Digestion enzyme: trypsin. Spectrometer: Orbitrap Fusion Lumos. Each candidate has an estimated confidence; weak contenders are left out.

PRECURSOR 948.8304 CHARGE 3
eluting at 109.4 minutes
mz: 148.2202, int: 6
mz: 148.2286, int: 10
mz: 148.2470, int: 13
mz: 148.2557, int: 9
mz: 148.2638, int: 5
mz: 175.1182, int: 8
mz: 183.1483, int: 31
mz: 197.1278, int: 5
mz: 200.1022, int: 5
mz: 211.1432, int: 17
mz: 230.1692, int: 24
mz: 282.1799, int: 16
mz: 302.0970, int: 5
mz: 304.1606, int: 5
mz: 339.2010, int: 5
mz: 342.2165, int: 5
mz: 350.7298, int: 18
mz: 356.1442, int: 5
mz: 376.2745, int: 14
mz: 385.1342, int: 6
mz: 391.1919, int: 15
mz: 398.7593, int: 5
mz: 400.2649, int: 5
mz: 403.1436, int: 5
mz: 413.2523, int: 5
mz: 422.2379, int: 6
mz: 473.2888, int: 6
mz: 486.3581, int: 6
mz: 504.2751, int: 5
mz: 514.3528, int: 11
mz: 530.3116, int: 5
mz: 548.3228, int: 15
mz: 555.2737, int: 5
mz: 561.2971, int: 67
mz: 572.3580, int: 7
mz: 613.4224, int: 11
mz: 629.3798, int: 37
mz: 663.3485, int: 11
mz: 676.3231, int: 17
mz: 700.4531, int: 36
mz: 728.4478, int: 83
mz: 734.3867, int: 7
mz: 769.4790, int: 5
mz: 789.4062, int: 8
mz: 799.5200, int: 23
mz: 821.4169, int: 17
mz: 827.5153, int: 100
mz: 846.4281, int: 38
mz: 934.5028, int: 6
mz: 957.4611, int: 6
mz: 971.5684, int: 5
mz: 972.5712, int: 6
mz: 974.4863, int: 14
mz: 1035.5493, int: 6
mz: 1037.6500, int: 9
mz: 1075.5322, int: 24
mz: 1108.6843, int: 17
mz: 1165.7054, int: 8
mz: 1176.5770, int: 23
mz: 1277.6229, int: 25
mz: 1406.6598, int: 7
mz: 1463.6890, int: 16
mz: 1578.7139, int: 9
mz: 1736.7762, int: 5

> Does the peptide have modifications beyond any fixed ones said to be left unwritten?
Modified: yes (a TMT 6/10/11-plex tag on K3).

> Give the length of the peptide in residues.
26 residues in total.

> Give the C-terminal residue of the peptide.
R, that is, arginine.

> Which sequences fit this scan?
VDK[TMT6plex]GVVPLAGTDGETTTQGLDGLSER
How sure: 99%

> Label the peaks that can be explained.
175.1182 y1, 304.1606 y2, 391.1919 y3, 504.2751 y4, 561.2971 y5, 676.3231 y6, 789.4062 y7, 846.4281 y8, 974.4863 y9, 1075.5322 y10, 1176.5770 y11, 1277.6229 y12, 1406.6598 y13, 1463.6890 y14, 1578.7139 y15, 1736.7762 y17, 572.3580 b3, 629.3798 b4, 728.4478 b5, 827.5153 b6, 1037.6500 b8, 1108.6843 b9, 1165.7054 b10, 957.4611 y9-NH3, 700.4531 a5, 799.5200 a6, 183.1483 PL-CO internal, 197.1278 VP internal, 211.1432 PL internal, 282.1799 PLA internal, 302.0970 DGE internal, 339.2010 PLAG internal, 403.1436 TDGE internal, 473.2888 DK[TMT6plex] internal, 514.3528 K[TMT6plex]GV internal, 530.3116 DK[TMT6plex]G internal, 555.2737 PLAGTD internal, 613.4224 K[TMT6plex]GVV internal, 230.1692 whole tag

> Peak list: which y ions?
y1, y2, y3, y4, y5, y6, y7, y8, y9, y10, y11, y12, y13, y14, y15 and y17.

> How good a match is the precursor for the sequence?
theoretical_mz=948.8311; error=-0.8 ppm.

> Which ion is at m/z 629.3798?
The signal at m/z 629.3798 corresponds to b4, namely the first 4 residues (VDKG), charge 1+.